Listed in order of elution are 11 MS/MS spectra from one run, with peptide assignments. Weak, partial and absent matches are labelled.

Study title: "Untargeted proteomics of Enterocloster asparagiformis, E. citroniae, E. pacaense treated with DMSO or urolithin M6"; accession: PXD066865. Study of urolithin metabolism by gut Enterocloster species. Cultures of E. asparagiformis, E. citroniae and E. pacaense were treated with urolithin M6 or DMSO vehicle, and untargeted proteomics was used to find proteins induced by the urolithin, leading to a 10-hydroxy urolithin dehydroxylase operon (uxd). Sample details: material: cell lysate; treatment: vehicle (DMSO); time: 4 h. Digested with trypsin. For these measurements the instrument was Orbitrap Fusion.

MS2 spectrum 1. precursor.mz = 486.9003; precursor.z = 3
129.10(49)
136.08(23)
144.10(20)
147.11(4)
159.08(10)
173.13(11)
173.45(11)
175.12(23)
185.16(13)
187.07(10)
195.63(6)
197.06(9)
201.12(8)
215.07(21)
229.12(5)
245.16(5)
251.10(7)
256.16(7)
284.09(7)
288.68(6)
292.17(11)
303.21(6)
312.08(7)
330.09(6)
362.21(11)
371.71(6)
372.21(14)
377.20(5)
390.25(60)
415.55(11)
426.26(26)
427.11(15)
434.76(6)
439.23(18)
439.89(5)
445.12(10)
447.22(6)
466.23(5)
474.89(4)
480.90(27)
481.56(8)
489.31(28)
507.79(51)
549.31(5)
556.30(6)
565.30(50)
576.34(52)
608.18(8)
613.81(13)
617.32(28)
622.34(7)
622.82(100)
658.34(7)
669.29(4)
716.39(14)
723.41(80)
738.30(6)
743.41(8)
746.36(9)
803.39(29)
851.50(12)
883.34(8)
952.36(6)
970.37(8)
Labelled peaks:
ion	m/z
y(1)	175.12
y(2)	303.21
y(3)	390.25
y(3)++	195.63
y(4)	489.31
y(4)++	245.16
y(5)	576.34
y(5)++	288.68
y(6)	723.41
y(6)++	362.21
y(7)	851.50
y(7)++	426.26
y(8)++	507.79
y(9)++	565.30
y(9)+++	377.20
y(10)++	622.82
y(10)+++	415.55
y(11)++	658.34
y(11)+++	439.23
b(2)	215.07
b(3)	330.09
b(4)	445.12
b(5)	608.18
b(7)	883.34
b(8)	970.37
y(9)-H2O++	556.30
y(10)-H2O++	613.81
b(2)-H2O	197.06
b(3)-H2O	312.08
b(4)-H2O	427.11
b(8)-H2O	952.36
a(2)	187.07
precursor-H2O+++	480.90
internal YK	292.17
immonium Y	136.08
Proposed sequence: [+27.9949]-DADDYKFSVSKR, medium

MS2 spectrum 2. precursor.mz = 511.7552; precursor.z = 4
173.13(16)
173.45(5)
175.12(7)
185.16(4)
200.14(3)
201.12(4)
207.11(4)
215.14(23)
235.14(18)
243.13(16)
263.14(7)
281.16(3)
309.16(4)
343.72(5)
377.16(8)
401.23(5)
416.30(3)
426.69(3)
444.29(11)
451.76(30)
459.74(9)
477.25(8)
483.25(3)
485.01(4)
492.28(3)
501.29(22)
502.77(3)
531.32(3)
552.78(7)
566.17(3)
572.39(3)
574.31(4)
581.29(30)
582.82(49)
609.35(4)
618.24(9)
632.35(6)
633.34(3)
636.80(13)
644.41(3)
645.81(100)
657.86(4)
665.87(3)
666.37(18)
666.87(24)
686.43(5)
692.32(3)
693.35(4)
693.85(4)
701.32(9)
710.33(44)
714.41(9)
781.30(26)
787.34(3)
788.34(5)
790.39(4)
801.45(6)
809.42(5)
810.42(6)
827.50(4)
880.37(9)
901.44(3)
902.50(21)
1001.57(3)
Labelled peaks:
ion	m/z
y(1)	175.12
y(4)	444.29
y(5)	572.39
y(6)	686.43
y(6)++	343.72
y(7)	801.45
y(7)++	401.23
y(8)	902.50
y(8)++	451.76
y(9)	1001.57
y(9)++	501.29
y(10)++	582.82
y(11)++	632.35
b(6)	618.24
b(7)	781.30
b(8)	880.37
y(9)-H2O++	492.28
y(10)-NH3++	574.31
Proposed sequence: [+27.9949]-SKDGSDYVYVTDNKGVIR, low; or S[+27.9949]KDGSDYVYVTDNKGVIR, very low; or SKDGS[+27.9949]DYVYVTDNKGVIR, very low
The site of the modification is ambiguous.

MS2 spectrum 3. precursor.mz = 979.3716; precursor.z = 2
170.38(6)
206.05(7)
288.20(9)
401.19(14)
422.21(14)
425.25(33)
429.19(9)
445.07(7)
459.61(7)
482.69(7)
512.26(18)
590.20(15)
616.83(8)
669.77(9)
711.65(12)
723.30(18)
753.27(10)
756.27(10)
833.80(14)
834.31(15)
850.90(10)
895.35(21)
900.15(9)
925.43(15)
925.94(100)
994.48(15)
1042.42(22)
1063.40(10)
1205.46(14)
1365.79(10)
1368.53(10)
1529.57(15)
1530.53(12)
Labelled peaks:
ion	m/z
y(4)	422.21
y(7)	723.30
y(9)	895.35
y(10)	1042.42
y(11)	1205.46
y(12)	1368.53
y(13)	1529.57
y(14)++	833.80
b(4)	429.19
b(5)	590.20
b(6)	753.27
b(8)	1063.40
y(13)-H2O++	756.27
a(4)	401.19
Proposed sequence: AGYHC[+58.0055]YYFGDGEDGSMK, fairly high

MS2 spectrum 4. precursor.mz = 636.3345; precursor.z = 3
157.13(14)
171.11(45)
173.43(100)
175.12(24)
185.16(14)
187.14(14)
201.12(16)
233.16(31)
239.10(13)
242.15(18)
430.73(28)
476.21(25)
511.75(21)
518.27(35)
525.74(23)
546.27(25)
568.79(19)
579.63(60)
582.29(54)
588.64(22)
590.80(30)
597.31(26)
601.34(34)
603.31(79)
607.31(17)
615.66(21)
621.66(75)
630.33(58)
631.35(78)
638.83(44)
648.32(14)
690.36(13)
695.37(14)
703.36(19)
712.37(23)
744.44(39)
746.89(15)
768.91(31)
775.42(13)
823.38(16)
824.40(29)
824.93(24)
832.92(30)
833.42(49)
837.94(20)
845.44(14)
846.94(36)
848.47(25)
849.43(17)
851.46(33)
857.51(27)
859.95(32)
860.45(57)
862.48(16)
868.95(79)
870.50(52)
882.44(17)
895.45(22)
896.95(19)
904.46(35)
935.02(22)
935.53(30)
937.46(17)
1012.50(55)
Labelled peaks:
ion	m/z
y(1)	175.12
y(4)	518.27
y(5)	631.35
y(6)	744.44
y(7)	857.51
y(10)++	590.80
y(11)++	648.32
y(12)++	712.37
y(13)++	768.91
y(14)++	833.42
y(15)++	868.95
y(15)+++	579.63
y(16)++	904.46
y(16)+++	603.31
b(2)	171.11
b(3)	242.15
b(9)++	476.21
b(10)++	525.74
b(11)++	582.29
b(12)++	638.83
b(13)++	695.37
y(12)-H2O++	703.36
y(14)-NH3++	824.93
y(15)-H2O++	859.95
y(16)-H2O++	895.45
precursor-H2O+++	630.33
y(15)-H2O++ 13C	860.45
Proposed sequence: VAAELKDGEVLLLQNTR with a calcium ion in place of two protons (+37.947 Da); the site is not settled, fairly high

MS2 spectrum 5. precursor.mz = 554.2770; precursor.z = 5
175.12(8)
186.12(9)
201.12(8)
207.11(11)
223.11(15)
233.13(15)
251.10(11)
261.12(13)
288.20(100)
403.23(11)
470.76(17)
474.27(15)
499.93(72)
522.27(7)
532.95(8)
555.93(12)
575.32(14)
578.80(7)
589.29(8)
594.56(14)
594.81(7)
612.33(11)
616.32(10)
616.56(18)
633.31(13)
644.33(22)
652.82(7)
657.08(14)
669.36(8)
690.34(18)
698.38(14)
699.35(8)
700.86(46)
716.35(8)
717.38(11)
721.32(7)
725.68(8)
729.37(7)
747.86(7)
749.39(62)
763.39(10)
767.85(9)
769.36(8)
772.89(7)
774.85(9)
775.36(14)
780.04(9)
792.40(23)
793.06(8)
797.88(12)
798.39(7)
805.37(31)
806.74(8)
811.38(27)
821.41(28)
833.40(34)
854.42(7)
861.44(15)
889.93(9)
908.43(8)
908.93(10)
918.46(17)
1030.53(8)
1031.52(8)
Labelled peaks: none
Proposed sequence: unassigned

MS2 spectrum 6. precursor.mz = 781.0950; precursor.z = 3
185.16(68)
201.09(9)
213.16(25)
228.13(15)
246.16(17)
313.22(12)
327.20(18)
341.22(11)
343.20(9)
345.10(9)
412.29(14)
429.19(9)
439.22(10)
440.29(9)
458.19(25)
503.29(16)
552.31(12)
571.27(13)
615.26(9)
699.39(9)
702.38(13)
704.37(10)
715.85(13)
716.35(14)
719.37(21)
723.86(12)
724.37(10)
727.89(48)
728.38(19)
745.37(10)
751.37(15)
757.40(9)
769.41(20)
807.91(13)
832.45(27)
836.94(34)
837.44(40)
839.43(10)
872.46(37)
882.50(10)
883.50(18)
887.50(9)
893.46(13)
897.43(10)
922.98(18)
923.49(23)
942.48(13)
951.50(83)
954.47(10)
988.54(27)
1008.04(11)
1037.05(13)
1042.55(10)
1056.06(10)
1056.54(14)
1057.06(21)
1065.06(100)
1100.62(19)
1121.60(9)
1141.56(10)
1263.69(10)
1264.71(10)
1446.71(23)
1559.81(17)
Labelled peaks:
ion	m/z
y(2)	246.16
y(4)	503.29
y(6)	719.37
y(7)	832.45
y(9)	988.54
y(13)	1446.71
y(13)++	723.86
y(14)	1559.81
y(15)++	836.94
y(16)++	872.46
y(17)++	922.98
y(18)++	951.50
y(19)++	1008.04
y(21)++	1065.06
y(22)++	1121.60
b(2)	213.16
b(4)	327.20
b(5)	440.29
y(18)-H2O++	942.48
y(21)-H2O++	1056.06
y(21)-NH3++	1056.54
a(2)	185.16
a(5)	412.29
internal EA	201.09
internal LGG	228.13
internal LGGL	341.22
internal LGTA	343.20
y(15)++ 13C	837.44
y(17)++ 13C	923.49
Proposed sequence: VLGGLGTAIIS[+27.9949]TNQGVITDKEAR, medium; or VLGGLGTAIIST[+27.9949]NQGVITDKEAR, very low
The site of the modification is ambiguous.

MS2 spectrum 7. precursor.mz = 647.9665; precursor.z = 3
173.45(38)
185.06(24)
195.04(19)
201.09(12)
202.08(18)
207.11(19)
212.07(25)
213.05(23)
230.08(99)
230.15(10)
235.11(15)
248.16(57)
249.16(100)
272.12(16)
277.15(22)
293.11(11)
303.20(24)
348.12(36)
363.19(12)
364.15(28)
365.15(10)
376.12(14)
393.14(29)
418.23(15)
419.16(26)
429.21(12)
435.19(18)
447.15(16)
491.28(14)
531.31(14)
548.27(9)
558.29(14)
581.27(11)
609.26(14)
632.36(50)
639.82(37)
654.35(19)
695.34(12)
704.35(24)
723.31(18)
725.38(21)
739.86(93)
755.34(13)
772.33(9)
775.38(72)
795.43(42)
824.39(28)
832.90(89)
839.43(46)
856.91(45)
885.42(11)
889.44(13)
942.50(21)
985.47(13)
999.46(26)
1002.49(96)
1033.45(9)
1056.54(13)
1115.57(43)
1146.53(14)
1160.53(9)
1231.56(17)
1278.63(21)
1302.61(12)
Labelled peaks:
ion	m/z
y(2)	248.16
y(3)	363.19
y(4)	491.28
y(5)	654.35
y(6)	725.38
y(7)	839.43
y(8)	1002.49
y(9)	1115.57
y(9)++	558.29
y(10)	1278.63
y(10)++	639.82
y(11)++	704.35
y(12)++	739.86
y(13)++	775.38
y(14)++	856.91
b(2)	230.08
b(3)	393.14
y(2)-H2O	230.15
y(8)-NH3	985.47
y(11)-H2O++	695.34
b(2)-H2O	212.07
b(2)-NH3	213.05
b(3)-NH3	376.12
b(4)-NH3	447.15
a(2)	202.08
a(3)	365.15
internal AE	201.09
internal YA-CO	207.11
internal YA	235.11
internal YI-CO	249.16
internal AAE	272.12
internal YI	277.15
internal EY	293.11
internal AEY	364.15
internal YAAE	435.19
Proposed sequence: NN[+0.9840]YAAEYIYNAYKDTK, medium; or N[+0.9840]NYAAEYIYNAYKDTK, very low
The site of the modification is ambiguous.

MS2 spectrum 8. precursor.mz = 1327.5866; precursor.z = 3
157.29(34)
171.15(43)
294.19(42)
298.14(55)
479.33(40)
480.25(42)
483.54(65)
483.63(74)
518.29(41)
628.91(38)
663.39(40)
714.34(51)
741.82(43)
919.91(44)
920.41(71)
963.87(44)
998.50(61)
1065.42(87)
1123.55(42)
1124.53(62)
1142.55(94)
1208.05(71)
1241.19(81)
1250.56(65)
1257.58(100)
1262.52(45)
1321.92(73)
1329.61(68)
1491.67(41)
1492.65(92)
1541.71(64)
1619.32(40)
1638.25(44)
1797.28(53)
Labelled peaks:
ion	m/z
y(2)	294.19
y(4)	480.25
y(6)	714.34
y(9)	998.50
y(11)	1142.55
y(12)	1257.58
y(14)	1491.67
y(11)-H2O	1124.53
a(2)	171.15
Proposed sequence: VVAAEM[+15.9949]LDRDRYDDDEDNWYYADGSGNIYAGEFK via the M+2 peak, low

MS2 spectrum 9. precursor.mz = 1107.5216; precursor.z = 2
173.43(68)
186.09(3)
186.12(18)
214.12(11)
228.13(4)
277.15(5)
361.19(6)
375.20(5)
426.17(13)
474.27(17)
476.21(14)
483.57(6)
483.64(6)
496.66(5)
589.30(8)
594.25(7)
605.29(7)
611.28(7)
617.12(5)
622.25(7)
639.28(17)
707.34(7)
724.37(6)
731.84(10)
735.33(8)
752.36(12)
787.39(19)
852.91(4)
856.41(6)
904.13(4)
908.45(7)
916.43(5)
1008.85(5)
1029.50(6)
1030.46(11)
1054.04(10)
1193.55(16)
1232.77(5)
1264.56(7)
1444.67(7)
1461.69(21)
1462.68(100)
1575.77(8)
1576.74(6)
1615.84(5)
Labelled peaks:
ion	m/z
y(3)	375.20
y(4)	474.27
y(5)	589.30
y(7)	787.39
y(8)	916.43
y(10)	1193.55
y(13)	1462.68
y(13)++	731.84
y(14)	1575.77
b(2)	214.12
b(3)	361.19
b(4)	476.21
b(5)	639.28
b(6)	752.36
y(13)-H2O	1444.67
b(5)-NH3	622.25
b(6)-NH3	735.33
a(2)	186.12
a(5)	611.28
a(6)	724.37
internal YL	277.15
internal FDY	426.17
Proposed sequence: NVFDYLPTAYNEPTN[+0.9840]VEAR, high

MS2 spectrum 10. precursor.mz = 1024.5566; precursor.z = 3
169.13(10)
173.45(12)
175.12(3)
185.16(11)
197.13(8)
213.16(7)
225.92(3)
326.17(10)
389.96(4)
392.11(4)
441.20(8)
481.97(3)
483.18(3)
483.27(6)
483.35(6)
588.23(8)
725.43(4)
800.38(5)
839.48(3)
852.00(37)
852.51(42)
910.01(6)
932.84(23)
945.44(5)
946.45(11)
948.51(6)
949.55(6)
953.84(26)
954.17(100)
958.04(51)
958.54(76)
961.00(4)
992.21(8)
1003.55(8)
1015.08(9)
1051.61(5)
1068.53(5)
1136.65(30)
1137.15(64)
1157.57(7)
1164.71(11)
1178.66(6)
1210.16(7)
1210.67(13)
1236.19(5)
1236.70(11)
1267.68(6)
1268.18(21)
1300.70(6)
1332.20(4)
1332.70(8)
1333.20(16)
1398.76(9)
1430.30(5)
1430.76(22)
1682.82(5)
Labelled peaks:
ion	m/z
y(1)	175.12
y(7)	725.43
y(8)	839.48
y(10)	1051.61
y(11)	1164.71
y(16)++	852.00
y(18)++	958.04
y(21)++	1136.65
y(22)++	1210.16
y(23)++	1267.68
y(24)++	1332.20
y(26)+++	953.84
b(2)	213.16
b(7)	800.38
a(2)	185.16
internal PVE	326.17
internal EDM[+15.9949]	392.11
internal PVED	441.20
internal PVEDM[+15.9949]	588.23
y(16)++ 13C	852.51
y(18)++ 13C	958.54
y(21)++ 13C	1137.15
y(22)++ 13C	1210.67
y(24)++ 13C	1332.70
y(24)++ 13C2	1333.20
Proposed sequence: VLPVEDM[+15.9949]PFLPN[+0.9840]GRPLDIVLNPLGVPSR, low

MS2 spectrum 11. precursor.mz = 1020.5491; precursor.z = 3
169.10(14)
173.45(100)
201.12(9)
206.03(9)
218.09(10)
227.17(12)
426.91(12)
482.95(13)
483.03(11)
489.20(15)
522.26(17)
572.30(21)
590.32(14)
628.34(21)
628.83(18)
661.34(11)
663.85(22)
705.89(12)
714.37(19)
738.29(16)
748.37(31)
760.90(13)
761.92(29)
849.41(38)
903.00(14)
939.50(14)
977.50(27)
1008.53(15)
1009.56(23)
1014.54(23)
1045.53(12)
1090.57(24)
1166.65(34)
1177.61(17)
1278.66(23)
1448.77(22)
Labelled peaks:
ion	m/z
y(4)	522.26
y(6)	748.37
y(7)	849.41
y(8)	977.50
y(9)	1090.57
y(10)	1177.61
y(11)	1278.66
y(13)	1448.77
y(17)++	903.00
b(2)	201.12
b(12)++	628.34
b(13)++	663.85
b(14)++	714.37
b(15)-H2O++	761.92
precursor-H2O+++	1014.54
Proposed sequence: SLGS[+27.9949]NNKTNVVLATLAGLTSLKTPEEFAR, very low; or SLGSNNKT[+27.9949]NVVLATLAGLTSLKTPEEFAR, very low
The site of the modification is ambiguous.